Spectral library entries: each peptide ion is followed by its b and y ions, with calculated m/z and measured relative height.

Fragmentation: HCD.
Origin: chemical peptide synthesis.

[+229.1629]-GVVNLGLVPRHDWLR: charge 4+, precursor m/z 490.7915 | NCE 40
```text
175.119,45 y1
287.192,24 b1
288.203,6 y2
327.179,1 y7+++
363.688,4 y5++
386.260,100 b2
441.738,2 y6++
474.282,45 y3
485.328,59 b3
539.799,19 y8++
589.309,7 y4
596.341,17 y9++
599.371,86 b4
624.852,50 y10++
681.394,8 y11++
712.456,3 b5
726.368,16 y5
738.415,4 y12++
769.477,11 b6
882.561,1 b7
979.522,2 y7
```

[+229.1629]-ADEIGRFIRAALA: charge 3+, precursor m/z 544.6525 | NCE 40
```text
203.139,26 y2
301.207,14 b1
416.234,100 b2
436.245,19 b6++
459.288,4 y8++
487.798,8 y9++
509.780,6 b7++
544.340,60 y10++
545.277,78 b3
566.322,15 b8++
608.862,60 y11++
614.398,15 y6
658.361,23 b4
666.375,16 y12++
715.382,14 b5
761.467,40 y7
```

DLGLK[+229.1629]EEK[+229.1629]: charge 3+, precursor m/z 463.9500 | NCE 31
```text
229.118,23 b2
286.140,11 b3
376.276,24 y1
443.266,1 b6++
496.313,42 y4++
505.318,11 y2
552.855,9 y5++
581.366,100 y6++
634.361,17 y3
```

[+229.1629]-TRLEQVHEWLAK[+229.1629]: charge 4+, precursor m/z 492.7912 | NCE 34
```text
280.702,1 y3++
365.215,18 b7+++
376.276,31 y1
408.230,27 b8+++
429.256,9 b5++
447.313,100 y2
470.256,24 b9+++
478.790,23 b6++
507.951,11 b10+++
547.319,47 b7++
556.327,1 y7++
560.397,37 y3
611.841,64 b8++
704.880,6 b9++
746.476,6 y4
857.504,2 b5
956.573,4 b6
```

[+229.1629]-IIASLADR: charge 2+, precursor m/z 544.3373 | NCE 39
```text
175.119,100 y1
290.146,4 y2
343.254,38 b1
361.183,3 y3
456.338,20 b2
474.267,3 y4
527.375,18 b3
561.299,6 y5
614.407,32 b4
632.336,15 y6
727.492,15 b5
745.420,31 y7
798.529,8 b6
913.556,21 b7
```